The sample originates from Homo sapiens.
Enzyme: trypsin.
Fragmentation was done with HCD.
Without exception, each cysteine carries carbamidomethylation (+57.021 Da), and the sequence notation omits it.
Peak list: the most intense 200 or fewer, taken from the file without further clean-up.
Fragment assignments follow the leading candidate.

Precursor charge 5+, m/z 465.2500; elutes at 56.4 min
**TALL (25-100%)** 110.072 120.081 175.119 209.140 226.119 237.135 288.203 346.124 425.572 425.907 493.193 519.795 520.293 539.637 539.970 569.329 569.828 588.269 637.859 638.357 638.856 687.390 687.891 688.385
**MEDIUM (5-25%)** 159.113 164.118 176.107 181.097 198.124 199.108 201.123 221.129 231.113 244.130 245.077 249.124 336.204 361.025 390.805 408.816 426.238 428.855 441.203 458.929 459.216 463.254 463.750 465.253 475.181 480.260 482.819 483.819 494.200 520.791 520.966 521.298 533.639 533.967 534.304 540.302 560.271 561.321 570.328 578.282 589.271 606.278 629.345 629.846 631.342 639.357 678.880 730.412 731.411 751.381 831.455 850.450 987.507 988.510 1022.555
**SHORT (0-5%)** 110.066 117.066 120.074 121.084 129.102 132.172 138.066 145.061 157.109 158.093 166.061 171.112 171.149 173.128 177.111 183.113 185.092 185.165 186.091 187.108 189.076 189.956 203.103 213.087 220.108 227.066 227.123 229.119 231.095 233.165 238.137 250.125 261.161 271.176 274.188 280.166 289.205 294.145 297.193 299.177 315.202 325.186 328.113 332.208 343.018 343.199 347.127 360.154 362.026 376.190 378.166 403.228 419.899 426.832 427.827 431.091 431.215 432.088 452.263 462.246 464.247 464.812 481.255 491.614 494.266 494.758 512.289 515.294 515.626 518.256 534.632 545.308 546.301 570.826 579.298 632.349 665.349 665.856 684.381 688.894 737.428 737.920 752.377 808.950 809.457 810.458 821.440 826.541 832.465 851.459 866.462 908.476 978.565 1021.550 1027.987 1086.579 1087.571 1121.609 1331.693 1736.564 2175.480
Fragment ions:
y1 175.119
y2 288.203
y4 545.308
y7++ 463.254
y8++ 519.795
y9++ 569.329
y10++ 637.859
y10+++ 425.572
y11++ 687.390
y12+++ 491.614
y14++ 808.950
y14+++ 539.637
b2 249.124
b3 378.166
b4 493.193
b5 606.278
y1-H2O 157.109
y1-NH3 158.093
y2-NH3 271.176
y5-NH3 684.381
y6-NH3 821.440
y7-NH3 908.476
y8-NH3 1021.550
y10-NH3++ 629.345
y11-NH3++ 678.880
b2-H2O 231.113
b3-H2O 360.154
b4-H2O 475.181
b5-H2O 588.269
a2 221.129
a5 578.282
int GS-CO 117.066
int GS 145.061
int SV-CO 159.113
int LS-CO 173.128
int LS-H2O 183.113
int SV 187.108
int LS 201.123
int VH-CO 209.140
int VGS-H2O 226.119
int ED-H2O 227.066
int DL 229.119
int VH 237.135
int VGS 244.130
int ED 245.077
int TED-H2O 328.113
int VVH 336.204
int VGSV 343.199
int TED 346.124
imm(H) 110.072
imm(F) 120.081
imm(F) isotope 121.084
int VGS-H2O isotope 227.123
int VH isotope 238.137
b2 isotope 250.125
y2 isotope 289.205
int TED isotope 347.127
y10+++ isotope 425.907
y10+++ 2nd isotope 426.238
b4 isotope 494.200
y8++ isotope 520.293
y8++ 2nd isotope 520.791
y14+++ isotope 539.970
y14+++ 2nd isotope 540.302
y9++ isotope 569.828
y9++ 2nd isotope 570.328
y9++ 3rd isotope 570.826
b5-H2O isotope 589.271
y10-NH3++ isotope 629.846
y10++ isotope 638.357
y10++ 2nd isotope 638.856
y10++ 3rd isotope 639.357
y11++ isotope 687.891
y14++ isotope 809.457
y8-NH3 isotope 1022.555
Interpretation: FTEDLVGSVVHVLSHRQELR with an M+1 precursor
Estimated confidence: 75%
Other candidates: FTEDLVGSVVHVLSHRQ(+0.98)ELR - 10%
Deamidation and a 13C precursor both add about 1 Da.